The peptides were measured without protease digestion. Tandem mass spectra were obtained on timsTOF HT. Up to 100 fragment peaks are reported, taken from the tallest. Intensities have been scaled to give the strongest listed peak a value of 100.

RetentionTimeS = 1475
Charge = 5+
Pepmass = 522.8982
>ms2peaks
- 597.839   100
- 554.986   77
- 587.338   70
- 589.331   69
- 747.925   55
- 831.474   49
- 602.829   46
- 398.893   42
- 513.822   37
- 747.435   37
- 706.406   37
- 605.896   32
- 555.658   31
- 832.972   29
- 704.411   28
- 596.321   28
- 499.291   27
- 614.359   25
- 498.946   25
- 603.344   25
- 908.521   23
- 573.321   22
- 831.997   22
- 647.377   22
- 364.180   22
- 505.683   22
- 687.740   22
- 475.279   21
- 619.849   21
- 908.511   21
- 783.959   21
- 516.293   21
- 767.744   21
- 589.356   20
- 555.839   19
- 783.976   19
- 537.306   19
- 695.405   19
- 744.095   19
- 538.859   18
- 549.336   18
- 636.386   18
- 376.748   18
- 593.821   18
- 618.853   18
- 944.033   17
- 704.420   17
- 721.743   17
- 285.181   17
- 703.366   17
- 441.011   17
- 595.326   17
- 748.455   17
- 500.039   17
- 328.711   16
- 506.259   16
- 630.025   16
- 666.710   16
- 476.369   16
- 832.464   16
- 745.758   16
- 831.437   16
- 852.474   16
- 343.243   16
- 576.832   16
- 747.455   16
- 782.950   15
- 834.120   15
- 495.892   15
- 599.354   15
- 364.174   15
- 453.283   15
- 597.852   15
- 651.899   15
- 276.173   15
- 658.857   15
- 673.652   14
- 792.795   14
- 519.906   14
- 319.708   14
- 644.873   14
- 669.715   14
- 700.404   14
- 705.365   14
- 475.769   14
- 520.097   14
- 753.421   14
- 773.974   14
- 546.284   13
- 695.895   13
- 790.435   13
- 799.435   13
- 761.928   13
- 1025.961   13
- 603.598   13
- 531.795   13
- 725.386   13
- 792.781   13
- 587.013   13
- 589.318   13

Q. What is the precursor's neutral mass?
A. 2609.455 Da, the result of (m/z minus 1.00728) times 5.

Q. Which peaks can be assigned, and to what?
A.
364.180 b3-H2O
398.893 y9+++
589.318 y9-NH3++
593.821 b12-H2O++
596.321 b5
597.839 y9++
602.829 b12++
647.377 y10++
695.405 y11-NH3++
706.406 b6-H2O
747.435 y12++
782.950 y13++
792.781 y21+++
831.474 y14++
852.474 b8
908.511 y16++
944.033 y17++

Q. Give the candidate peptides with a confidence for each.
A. HPFLTKAGPPASIVPLMRQHRTR (confidence 0.99)

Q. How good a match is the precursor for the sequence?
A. Theoretical m/z 522.8971; mass error +2.2 ppm.

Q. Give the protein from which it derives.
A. Serine/threonine-protein kinase PAK 4 (Pak4, Q8BTW9), residues 571 to 593.

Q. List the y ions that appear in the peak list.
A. y9, y10, y12, y13, y14, y16, y17 and y21.